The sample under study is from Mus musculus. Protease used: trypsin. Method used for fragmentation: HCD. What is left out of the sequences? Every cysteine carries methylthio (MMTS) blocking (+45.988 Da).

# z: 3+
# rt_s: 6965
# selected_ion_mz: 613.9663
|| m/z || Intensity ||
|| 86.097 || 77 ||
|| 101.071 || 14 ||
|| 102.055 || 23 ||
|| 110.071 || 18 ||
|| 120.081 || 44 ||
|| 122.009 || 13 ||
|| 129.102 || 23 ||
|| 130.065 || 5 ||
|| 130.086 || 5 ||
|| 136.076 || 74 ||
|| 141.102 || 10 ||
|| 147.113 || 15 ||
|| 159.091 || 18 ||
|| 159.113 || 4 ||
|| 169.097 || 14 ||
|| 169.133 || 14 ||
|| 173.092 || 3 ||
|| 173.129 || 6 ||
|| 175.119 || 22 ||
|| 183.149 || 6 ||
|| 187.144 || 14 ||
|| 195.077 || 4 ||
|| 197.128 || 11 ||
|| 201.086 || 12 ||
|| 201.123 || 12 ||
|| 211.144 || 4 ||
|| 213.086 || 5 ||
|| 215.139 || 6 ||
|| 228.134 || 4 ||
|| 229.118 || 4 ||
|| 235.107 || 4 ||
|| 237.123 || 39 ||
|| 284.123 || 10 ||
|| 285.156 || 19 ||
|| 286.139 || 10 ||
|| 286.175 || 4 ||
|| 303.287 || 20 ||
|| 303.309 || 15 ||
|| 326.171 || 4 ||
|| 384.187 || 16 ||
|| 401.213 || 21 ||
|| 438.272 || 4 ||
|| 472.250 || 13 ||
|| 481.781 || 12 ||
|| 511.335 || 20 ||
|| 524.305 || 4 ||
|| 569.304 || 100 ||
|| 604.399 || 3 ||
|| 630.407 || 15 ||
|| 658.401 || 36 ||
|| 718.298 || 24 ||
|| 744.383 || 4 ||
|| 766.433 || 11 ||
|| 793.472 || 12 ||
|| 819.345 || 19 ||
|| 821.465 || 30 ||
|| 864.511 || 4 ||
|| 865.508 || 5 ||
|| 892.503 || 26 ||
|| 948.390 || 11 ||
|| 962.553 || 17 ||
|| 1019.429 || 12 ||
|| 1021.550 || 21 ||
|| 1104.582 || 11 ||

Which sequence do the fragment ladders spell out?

Precursor: m/z 613.9663; charge: 3+; neutral mass: 1838.877 Da.

y-ion series, C-terminus onward, starting at 19.018 (water plus a proton):
y1 175.119: +156.101 = R
y3 401.213: +226.094 = a mass that would fit E + P
y4 472.250: +71.037 = A
y5 569.304: +97.054 = P
y6 718.298: +148.994 = C(+45.99)
y7 819.345: +101.047 = T
y8 948.390: +129.045 = E
y9 1019.429: +71.039 = A
End of the y ladder to MH+: 820.46 = a gap of unknown composition

b ladder from the N-terminus, baseline proton = 1.007:
b? 511.335: +510.328 = a gap of unknown composition
b? 658.401: +147.066 = F
b? 821.465: +163.064 = Y
b? 892.503: +71.038 = A
b? 1021.550: +129.047 = E

Combined: <gap 510.328>FYAETCPA<gap 226.094>R. These steps give only the mass of each gap.

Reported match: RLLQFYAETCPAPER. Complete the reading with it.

510.328: RLLQ, 510.328 by calculation
226.094: PE, 226.095 by calculation
Its calculated mass is 1838.881 Da, and the precursor gives 1838.877.

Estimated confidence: 99%
Interpreted peaks: 86.10 -> imm(L/I), 101.07 -> imm(Q), 102.06 -> imm(E), 120.08 -> imm(F), 136.08 -> imm(Y), 141.10 -> int(PA-CO), 169.10 -> int(PA), 173.09 -> int(AE-CO), 175.12 -> y1, 201.09 -> int(AE), 235.11 -> int(YA), 285.16 -> y5^2, 384.19 -> y3-NH3, 401.21 -> y3, 472.25 -> y4, 511.34 -> b4, 569.30 -> y5, 630.41 -> a5, 658.40 -> b5, 718.30 -> y6, 793.47 -> a6, 819.35 -> y7, 821.47 -> b6, 864.51 -> a7, 892.50 -> b7, 948.39 -> y8, 1019.43 -> y9, 1021.55 -> b8, 1104.58 -> b9-H2O